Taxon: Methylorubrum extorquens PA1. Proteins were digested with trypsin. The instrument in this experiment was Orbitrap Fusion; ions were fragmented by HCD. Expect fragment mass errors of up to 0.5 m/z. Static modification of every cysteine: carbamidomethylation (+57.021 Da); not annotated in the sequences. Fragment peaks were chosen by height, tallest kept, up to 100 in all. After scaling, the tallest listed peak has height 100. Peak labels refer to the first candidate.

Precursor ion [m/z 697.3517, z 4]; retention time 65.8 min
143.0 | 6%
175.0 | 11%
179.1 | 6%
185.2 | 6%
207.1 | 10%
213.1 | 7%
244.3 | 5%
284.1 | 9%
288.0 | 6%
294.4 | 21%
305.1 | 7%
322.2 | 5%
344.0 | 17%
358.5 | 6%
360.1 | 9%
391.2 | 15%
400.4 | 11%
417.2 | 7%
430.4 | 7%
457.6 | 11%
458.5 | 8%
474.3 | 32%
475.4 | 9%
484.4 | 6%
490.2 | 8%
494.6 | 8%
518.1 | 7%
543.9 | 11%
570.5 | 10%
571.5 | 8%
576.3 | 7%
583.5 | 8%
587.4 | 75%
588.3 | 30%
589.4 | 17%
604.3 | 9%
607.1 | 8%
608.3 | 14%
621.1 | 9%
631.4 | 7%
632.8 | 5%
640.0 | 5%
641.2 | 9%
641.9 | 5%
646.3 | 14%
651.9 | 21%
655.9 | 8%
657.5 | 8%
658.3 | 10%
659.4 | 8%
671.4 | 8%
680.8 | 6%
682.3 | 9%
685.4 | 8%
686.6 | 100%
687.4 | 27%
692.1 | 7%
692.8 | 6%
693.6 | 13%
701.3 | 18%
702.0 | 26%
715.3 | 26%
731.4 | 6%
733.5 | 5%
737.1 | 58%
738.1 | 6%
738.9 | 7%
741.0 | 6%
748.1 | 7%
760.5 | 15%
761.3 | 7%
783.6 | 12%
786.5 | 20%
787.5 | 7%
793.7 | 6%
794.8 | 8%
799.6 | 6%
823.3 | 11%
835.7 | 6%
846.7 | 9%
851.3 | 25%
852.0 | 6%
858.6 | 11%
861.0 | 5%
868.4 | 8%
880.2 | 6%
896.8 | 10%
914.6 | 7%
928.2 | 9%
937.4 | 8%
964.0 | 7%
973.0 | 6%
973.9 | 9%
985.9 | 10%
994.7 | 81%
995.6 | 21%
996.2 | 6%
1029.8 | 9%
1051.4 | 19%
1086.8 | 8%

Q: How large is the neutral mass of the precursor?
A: 2785.378 Da [(m/z − 1.00728) × 4].

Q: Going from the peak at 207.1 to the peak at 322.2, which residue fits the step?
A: The gap is 115.1, which matches aspartate (D), residue mass 115.0.

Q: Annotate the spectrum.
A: 175.0 [y1], 179.1 [a1], 207.1 [b1], 294.4 [y5++], 322.2 [b2], 360.1 [y3], 391.2 [b3-H2O], 400.4 [y7++], 474.3 [y4], 475.4 [y4 iso1], 543.9 [y10++], 587.4 [y5], 588.3 [y5 iso1], 608.3 [y11++], 651.9 [b11++], 658.3 [y12++], 686.6 [y6], 687.4 [y6 iso1], 693.6 [y13++], 701.3 [b12++ or b19+++], 737.1 [b13++], 760.5 [y21+++], 786.5 [b14++], 799.6 [y7], 851.3 [b15++], 858.6 [b7], 914.6 [y8], 994.7 [b18++], 1029.8 [y9], 1051.4 [b19++], 1086.8 [y10]

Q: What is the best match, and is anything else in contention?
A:
1. [Carbamyl]-YDSVHGRFPAEVAVEGDDIVINGKR	strong